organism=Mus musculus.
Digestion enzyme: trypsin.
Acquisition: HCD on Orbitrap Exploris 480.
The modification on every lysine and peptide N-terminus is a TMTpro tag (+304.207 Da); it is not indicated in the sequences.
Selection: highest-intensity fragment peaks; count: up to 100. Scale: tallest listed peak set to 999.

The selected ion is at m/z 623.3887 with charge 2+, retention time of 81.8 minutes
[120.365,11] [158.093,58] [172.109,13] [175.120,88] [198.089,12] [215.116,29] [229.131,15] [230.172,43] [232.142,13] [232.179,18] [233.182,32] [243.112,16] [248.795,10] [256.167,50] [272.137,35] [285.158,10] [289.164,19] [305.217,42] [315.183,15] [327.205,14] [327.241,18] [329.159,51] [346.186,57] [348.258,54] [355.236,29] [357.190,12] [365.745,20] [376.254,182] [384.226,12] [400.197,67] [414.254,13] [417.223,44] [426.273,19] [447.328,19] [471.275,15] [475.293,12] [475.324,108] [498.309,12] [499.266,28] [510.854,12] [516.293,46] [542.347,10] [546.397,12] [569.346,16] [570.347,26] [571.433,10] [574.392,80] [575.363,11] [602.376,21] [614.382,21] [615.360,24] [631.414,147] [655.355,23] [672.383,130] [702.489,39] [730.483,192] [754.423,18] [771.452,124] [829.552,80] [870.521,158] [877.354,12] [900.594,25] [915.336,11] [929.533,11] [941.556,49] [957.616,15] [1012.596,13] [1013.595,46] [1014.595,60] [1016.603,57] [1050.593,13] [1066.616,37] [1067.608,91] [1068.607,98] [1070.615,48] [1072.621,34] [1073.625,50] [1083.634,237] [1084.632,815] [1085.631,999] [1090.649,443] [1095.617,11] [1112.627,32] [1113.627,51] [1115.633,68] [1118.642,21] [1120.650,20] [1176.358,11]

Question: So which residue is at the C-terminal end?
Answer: Arginine, written R.

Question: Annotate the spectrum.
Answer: b5 at 730.483 | b1 at 376.254 | y10 at 870.521 | b4 at 631.414 | y8 at 672.383 | y9 at 771.452 | b2 at 475.324 | y1 at 175.120 | b6 at 829.552 | b3 at 574.392 | y5-NH3 at 400.197 | y1-NH3 at 158.093 | y4 at 346.186 | a1 at 348.258 | y4-NH3 at 329.159 | int(VVG) at 256.167 | y6 at 516.293 | y5 at 417.223 | intact tag at 305.217 | a5 at 702.489 | y3-NH3 at 272.137 | y2-NH3 at 215.116 | int(VVGV) at 355.236 | y6-NH3 at 499.266 | b7 at 900.594 | y7 at 615.360 | y8-NH3 at 655.355 | precursor-H2O^2 at 614.382 | y3 at 289.164 | a2 at 447.328 | y9-NH3 at 754.423 | int(AGGG) at 243.112 | b8 at 957.616 | int(GVVA) at 327.205 | y2 at 232.142 | a3 at 546.397 | int(VAGG) at 285.158

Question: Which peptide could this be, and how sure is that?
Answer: AVVGVVAGGGR (0.99)

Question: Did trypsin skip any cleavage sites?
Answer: Zero.

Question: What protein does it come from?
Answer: Large ribosomal subunit protein uL2 (Rpl8, P62918), residues 164 to 174.

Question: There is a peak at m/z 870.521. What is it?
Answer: The signal at m/z 870.521 is annotated y10: the last 10 residues (VVGVVAGGGR), charge 1+.

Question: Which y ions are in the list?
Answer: y1, y2, y3, y4, y5, y6, y7, y8, y9 and y10.